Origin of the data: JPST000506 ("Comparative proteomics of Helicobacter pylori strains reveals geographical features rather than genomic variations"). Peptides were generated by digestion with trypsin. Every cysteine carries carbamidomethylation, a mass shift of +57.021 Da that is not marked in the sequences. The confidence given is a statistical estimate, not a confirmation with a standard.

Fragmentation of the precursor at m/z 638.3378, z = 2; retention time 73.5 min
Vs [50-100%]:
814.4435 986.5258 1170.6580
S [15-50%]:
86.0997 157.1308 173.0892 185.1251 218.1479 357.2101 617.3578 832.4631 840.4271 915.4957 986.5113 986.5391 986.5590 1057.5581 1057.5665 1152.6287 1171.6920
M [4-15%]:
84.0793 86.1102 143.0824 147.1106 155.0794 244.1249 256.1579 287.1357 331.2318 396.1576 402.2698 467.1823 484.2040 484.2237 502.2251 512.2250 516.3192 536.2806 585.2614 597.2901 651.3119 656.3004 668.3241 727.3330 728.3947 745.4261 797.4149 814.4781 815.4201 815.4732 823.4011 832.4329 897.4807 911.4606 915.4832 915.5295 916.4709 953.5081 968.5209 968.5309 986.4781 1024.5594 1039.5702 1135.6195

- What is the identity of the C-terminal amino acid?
  Lysine (K)

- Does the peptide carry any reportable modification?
  No modifications to list.

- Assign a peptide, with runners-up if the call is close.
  {"IAQMSQTNALAK": "99%"}

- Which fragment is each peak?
  * 814.4435 = y8-H2O
* 185.1251 = b2
* 832.4631 = y8
* 617.3578 = y6
* 157.1308 = a2
* 218.1479 = y2
* 728.3947 = y7-NH3
* 815.4201 = y8-NH3
* 147.1106 = y1
* 516.3192 = y5
* 331.2318 = y3
* 745.4261 = y7
* 402.2698 = y4
* 287.1357 = int. TNA
* 84.0793 = imm K-NH3

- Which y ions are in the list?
  y1, y2, y3, y4, y5, y6, y7 and y8.

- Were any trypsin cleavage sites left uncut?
  The peptide contains none.

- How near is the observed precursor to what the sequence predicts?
  The calculated m/z is 638.3399, so the error is -3.3 ppm.

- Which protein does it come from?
  Aconitate hydratase B (BIZ48_03940, A0A1Q9J9Q4, Helicobacter pylori), residues 136 to 147.